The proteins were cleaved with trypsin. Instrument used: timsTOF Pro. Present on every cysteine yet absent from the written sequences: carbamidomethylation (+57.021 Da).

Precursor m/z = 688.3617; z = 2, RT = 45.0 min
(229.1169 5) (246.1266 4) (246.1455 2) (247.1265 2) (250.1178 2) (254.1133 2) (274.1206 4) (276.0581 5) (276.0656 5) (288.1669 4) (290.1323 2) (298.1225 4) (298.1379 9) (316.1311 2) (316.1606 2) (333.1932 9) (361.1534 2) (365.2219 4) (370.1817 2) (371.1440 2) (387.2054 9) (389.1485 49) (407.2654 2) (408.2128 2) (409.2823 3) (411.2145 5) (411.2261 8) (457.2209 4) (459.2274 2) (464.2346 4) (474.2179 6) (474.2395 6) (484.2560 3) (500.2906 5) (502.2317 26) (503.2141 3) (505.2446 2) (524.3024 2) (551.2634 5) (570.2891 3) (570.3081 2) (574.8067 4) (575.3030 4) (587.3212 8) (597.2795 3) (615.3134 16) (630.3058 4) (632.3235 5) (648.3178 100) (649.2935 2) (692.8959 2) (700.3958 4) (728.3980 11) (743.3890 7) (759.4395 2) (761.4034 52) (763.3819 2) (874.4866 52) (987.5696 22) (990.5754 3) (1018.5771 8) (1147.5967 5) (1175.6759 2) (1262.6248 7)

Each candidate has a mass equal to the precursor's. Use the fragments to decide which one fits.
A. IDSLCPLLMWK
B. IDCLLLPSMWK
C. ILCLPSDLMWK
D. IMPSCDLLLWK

Candidate B.

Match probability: 0.99
Peak annotations:
648.3178: y5+
761.4034: y6+
874.4866: y7+
389.1485: b3+
502.2317: b4+
987.5696: y8+
615.3134: b5+
728.3980: b6+
387.2054: internal-CLL
333.1932: y2+
587.3212: a5+
743.3890: y6-H2O+
1262.6248: y10+
474.2395: a4+
1147.5967: y9+
276.0656: internal-DC
500.2906: internal-CLLL
551.2634: y4+
229.1169: b2+
630.3058: y5-H2O+
274.1206: internal-CL
246.1266: internal-CL-CO
464.2346: y3+
298.1225: internal-PSM-H2O
371.1440: b3-H2O+
361.1534: a3+
316.1311: internal-PSM
316.1606: y2-NH3+